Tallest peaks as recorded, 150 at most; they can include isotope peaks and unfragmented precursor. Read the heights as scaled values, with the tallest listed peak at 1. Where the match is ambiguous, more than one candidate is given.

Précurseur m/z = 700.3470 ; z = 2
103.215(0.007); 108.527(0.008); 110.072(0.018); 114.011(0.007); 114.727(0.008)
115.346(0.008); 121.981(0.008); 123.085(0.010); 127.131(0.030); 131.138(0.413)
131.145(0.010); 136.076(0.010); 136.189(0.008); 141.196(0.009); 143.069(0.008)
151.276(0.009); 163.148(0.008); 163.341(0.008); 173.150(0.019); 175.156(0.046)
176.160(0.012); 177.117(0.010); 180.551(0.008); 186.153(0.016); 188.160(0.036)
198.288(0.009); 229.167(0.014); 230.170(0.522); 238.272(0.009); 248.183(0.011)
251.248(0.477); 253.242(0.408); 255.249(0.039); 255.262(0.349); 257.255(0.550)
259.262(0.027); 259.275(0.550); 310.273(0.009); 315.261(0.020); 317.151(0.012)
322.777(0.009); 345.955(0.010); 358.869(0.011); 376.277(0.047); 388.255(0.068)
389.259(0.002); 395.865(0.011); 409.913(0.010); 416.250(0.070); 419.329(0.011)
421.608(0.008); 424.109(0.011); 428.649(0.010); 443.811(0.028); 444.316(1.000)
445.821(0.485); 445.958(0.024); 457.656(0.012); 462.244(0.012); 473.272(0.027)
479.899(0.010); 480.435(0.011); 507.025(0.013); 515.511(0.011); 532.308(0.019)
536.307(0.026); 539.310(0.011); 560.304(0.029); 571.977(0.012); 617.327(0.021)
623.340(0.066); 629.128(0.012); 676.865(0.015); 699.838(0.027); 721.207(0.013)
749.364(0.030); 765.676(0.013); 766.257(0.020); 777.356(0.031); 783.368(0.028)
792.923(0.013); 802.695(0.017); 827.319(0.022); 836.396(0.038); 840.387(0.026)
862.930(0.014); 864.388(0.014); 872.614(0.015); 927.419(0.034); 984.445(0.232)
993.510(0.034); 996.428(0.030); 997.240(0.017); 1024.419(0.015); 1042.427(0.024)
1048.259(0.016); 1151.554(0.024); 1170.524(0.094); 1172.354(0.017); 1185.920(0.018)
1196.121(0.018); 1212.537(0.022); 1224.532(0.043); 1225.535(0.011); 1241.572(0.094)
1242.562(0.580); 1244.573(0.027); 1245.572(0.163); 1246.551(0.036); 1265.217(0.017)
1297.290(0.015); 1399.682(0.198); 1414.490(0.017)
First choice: [TMT6plex]-WGSGC[Carbamidomethyl]SC[Carbamidomethyl]K[TMT6plex]
How sure: fairly high, 90%
Molecular formula: C53[13C]8H96N14[15N]2O17S2
Calculated monoisotopic mass: 1398.6790 Da
Precursor neutral mass: 1398.679 Da
Residues the ladder does not order: none
Matched peaks:
reporter: 127.13
reporter: 131.14
reporter: 131.15
whole tag: 230.17
y1: 376.28
a1: 388.26
a1 13C: 389.26
b1: 416.25
b2: 473.27
a3: 532.31
y2: 536.31
b3: 560.30
b4: 617.33
y3: 623.34
a5: 749.36
b5: 777.36
y4: 783.37
a6: 836.40
y5: 840.39
b6: 864.39
y6: 927.42
y7: 984.45
a7: 996.43
b7: 1024.42
prec: 1399.68

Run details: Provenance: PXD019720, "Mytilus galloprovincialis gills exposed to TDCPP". Sample from Mytilus galloprovincialis. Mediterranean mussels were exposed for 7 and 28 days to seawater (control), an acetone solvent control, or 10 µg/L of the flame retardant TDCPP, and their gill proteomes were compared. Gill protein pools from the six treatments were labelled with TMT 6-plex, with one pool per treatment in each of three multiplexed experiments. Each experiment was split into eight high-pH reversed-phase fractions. Recorded for this sample: run type: fraction series; material: gills; mixed conditions: control, solvent control (acetone) and TDCPP 10 µg/L at 7 and 28 days; extract: high pH reversed-phase peptide fraction; fraction: fraction 7. Digestion of the proteins employed trypsin. For these measurements the instrument was LTQ Orbitrap Elite.